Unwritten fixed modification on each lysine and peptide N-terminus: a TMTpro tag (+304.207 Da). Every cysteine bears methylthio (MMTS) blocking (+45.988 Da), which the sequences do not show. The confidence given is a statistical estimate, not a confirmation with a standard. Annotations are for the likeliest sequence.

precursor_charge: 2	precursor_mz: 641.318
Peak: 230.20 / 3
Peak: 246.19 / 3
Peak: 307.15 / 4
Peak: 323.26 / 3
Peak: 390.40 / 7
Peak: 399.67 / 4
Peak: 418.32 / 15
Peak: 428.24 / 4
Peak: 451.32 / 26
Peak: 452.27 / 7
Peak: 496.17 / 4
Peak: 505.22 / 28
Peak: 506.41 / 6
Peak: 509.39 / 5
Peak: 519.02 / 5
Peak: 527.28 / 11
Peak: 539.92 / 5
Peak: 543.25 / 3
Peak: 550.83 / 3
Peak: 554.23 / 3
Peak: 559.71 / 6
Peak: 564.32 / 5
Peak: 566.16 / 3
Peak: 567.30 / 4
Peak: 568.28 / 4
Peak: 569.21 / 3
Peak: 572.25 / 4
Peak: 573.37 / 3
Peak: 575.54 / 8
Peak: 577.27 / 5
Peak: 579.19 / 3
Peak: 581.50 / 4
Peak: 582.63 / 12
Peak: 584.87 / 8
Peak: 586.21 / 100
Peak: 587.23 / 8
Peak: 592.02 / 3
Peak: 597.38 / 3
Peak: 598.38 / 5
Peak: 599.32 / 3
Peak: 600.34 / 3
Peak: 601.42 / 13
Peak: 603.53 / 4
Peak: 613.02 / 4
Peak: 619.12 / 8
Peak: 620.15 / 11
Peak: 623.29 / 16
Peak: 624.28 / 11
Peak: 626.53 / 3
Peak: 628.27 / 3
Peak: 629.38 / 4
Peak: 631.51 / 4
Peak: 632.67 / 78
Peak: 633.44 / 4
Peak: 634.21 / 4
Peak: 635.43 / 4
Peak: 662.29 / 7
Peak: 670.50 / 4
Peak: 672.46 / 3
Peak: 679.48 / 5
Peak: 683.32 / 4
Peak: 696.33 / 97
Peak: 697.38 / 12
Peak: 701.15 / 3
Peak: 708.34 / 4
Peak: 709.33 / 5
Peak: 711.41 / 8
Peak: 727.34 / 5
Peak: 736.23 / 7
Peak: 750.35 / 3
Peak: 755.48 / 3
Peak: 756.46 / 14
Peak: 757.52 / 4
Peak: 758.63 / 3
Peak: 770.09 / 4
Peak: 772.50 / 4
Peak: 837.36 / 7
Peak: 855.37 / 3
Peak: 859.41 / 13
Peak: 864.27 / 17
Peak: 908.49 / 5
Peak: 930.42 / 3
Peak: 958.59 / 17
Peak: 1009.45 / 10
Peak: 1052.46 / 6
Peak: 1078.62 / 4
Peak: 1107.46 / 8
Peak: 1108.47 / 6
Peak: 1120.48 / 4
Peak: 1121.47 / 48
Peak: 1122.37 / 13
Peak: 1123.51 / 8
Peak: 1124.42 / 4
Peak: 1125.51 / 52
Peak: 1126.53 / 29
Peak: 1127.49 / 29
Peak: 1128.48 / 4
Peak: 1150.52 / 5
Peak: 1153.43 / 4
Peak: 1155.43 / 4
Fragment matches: 586.21 -> y4 | 696.33 -> b3 | 632.67 -> p-H2O^2 | 864.27 -> y6 | 958.59 -> b5 | 418.32 -> b1 | 859.41 -> b4 | 697.38 -> b3 isotope | 587.23 -> y4 isotope | 1107.46 -> b6 | 1108.47 -> b6 isotope | 683.32 -> y5-H2O | 701.15 -> y5
Proposed peptides:
* LYDYVCR [98%]
Modified residues: only the fixed ones
Chemical formula: C51[13C]7H89N11[15N]2O15S2
Theoretical neutral mass: 1280.6218 Da
Intensity explained: 37%
Backbone bonds with an ion: 6 of 6
Protein match: Synemin (SYNM, O15061)
Location: 22-28
Measured neutral mass: 1280.621 Da
Residues the ladder does not order: none

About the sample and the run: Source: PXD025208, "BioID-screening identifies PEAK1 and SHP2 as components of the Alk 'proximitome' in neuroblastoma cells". Derived from Homo sapiens. Experimental condition: strain: neuroblastoma cell line expressing inducible ALK-BirA*; material: cells; extract: streptavidin pull-down of biotinylated proteins. The proteins had been digested by trypsin. The spectra come from Orbitrap Fusion Lumos, and fragmentation was by CID. Fragment m/z values are accurate only to about 0.5.